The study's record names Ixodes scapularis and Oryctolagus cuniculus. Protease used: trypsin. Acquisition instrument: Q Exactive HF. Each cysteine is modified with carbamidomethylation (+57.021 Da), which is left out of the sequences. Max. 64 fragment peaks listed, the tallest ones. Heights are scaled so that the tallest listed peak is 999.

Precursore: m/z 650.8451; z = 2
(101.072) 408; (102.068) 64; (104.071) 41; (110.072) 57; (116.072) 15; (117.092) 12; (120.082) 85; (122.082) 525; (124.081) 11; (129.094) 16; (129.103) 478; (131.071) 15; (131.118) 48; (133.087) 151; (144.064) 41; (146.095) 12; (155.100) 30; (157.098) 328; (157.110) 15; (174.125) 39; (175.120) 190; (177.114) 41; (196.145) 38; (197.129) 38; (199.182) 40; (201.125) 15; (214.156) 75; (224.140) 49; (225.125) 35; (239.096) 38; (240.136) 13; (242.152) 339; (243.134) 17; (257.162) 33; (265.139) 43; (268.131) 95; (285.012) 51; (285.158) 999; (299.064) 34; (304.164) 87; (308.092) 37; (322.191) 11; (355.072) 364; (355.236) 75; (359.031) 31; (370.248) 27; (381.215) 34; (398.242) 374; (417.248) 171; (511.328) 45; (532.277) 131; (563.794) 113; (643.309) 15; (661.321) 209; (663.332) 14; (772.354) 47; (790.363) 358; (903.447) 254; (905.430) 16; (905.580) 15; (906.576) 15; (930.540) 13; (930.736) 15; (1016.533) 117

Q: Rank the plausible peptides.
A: {"(carb)-IQLLEEDLER": 0.90}

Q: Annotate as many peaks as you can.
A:
101.072	Q immonium
129.103	a1
157.098	b1
157.110	y1-H2O
175.120	y1
214.156	int QL-CO
225.125	int LE-H2O
242.152	int QL
243.134	int LE
257.162	a2
268.131	b2-NH3
285.158	b2
304.164	y2
355.236	int QLL
370.248	a3
381.215	b3-NH3
398.242	b3
417.248	y3
511.328	b4
532.277	y4
563.794	y9-H2O 2+
643.309	y5-H2O
661.321	y5
772.354	y6-H2O
790.363	y6
903.447	y7
1016.533	y8